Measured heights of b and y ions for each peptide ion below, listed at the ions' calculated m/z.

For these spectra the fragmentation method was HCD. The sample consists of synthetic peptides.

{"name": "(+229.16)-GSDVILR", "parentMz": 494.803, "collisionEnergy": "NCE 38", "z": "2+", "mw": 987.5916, "m_z": [175.12,287.19,288.20,374.22,401.29,489.25,500.36,588.32,615.38,701.40,702.41,814.49], "relInt": [949,70,70,40,40,999,629,939,30,669,250,190], "annotation": ["y1","b1","y2","b2","y3","b3","y4","b4","y5","b5","y6","b6"]}

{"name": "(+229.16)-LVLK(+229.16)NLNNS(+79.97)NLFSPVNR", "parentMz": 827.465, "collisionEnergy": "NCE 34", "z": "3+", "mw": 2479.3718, "m_z": [175.12,289.16,343.25,388.23,442.32,456.84,485.28,513.86,555.41,570.40,572.32,627.42,684.44,719.38,881.51,946.51,955.04,1069.57], "relInt": [709,210,999,80,529,420,689,619,290,430,569,889,539,320,150,380,100,90], "annotation": ["y1","y2","b1","y3","b2","b4++","y4","b5++","b3","b6++","y5","b7++","b8++","y6","b11++","y8","b12++","y16++"]}

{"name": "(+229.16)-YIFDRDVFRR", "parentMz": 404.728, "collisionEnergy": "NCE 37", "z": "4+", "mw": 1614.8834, "m_z": [166.11,175.12,283.50,289.18,321.84,331.22,346.70,393.23,408.56,424.75,462.76,481.26,482.26,506.32,520.27,555.79,569.81,577.36,612.34,643.34,653.39,692.38,768.41], "relInt": [20,749,130,699,20,20,230,999,50,50,100,40,20,450,360,80,30,50,80,30,90,50,170], "annotation": ["y2++","y1","y6+++","y4++","y7+++","y2","y5++","b1","y9+++","y6++","b5++","b9+++","y7++","b2","b6++","y8++","b7++","y4","y9++","b8++","b3","y5","b4"]}